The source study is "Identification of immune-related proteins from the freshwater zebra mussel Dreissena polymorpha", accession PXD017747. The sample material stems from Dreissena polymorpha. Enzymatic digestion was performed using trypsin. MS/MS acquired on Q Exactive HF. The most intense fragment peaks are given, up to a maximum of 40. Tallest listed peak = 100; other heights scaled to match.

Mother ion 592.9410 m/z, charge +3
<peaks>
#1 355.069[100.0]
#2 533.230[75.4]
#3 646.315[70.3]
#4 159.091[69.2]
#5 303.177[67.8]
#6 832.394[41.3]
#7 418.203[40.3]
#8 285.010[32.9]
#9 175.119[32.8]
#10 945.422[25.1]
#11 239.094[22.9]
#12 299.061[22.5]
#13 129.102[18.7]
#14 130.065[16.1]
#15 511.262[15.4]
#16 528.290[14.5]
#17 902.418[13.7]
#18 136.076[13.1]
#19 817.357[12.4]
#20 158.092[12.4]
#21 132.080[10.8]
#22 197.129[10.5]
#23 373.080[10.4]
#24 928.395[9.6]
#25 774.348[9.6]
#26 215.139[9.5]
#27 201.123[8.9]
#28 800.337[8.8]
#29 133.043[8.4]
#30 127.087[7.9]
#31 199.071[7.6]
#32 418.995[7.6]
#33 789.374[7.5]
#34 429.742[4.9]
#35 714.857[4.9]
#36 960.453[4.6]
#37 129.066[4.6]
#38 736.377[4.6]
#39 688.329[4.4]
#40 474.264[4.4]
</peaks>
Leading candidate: ARK(carb)EC(cam)EQWLDDAGR (moderate); or (carb)-ARKEC(cam)EQWLDDAGR (very weak)
Positional isomers that this scan does not fully resolve.
Protein: Uncharacterized protein (DPMN_026950, A0A9D4RET4)
Assigned peaks (top candidate): 129.066 internal AG, 133.043 imm(C(cam)), 158.092 y1-NH3, 159.091 imm(W), 175.119 y1, 303.177 y3, 418.203 y4, 511.262 b4-NH3, 528.290 b4, 533.230 y5, 646.315 y6, 800.337 b6-NH3, 817.357 b6, 832.394 y7, 928.395 b7-NH3, 945.422 b7, 960.453 y8